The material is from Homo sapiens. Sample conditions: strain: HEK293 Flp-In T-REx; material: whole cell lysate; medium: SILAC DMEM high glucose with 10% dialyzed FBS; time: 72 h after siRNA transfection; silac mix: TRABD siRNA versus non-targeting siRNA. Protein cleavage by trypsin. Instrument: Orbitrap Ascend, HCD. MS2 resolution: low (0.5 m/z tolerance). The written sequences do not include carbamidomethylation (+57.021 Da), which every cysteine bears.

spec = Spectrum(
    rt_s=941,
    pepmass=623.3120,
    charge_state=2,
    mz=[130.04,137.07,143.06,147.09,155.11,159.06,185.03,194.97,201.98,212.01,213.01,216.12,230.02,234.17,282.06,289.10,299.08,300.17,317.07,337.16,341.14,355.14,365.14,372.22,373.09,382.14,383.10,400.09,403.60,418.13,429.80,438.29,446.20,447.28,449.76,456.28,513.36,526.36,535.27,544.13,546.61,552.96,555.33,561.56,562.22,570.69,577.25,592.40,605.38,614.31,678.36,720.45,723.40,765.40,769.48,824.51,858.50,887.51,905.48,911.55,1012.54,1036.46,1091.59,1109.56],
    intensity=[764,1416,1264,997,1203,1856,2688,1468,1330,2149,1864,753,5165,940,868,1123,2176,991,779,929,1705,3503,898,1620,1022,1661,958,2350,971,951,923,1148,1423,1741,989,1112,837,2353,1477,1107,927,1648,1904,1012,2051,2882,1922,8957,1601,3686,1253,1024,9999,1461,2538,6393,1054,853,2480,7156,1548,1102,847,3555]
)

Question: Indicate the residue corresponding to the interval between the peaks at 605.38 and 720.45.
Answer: The gap comes to 115.07. The residue that fits is aspartate (D), residue mass 115.03.

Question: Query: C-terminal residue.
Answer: It is lysine (K).

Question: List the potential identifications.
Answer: K(+8)PNEGADGQWK(+8)
Posterior probability: 99%

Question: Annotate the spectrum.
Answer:
y1-H2O 137.07
y1 155.11
immonium W 159.06
b2-H2O 216.12
b2 234.17
y2 341.14
y8^2+ 449.76
y4 526.36
y10^2+ 555.33
b6 605.38
prec-H2O^2+ 614.31
b7 720.45
y7 769.48
b9-H2O 887.51
b9 905.48
y9 1012.54
b10 1091.59
y10 1109.56

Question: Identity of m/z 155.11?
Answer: The peak at m/z 155.11 is assigned to y1, which represents the last residue (K), charge 1+.

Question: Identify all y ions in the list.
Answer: y1, y2, y4, y7, y8, y9 and y10.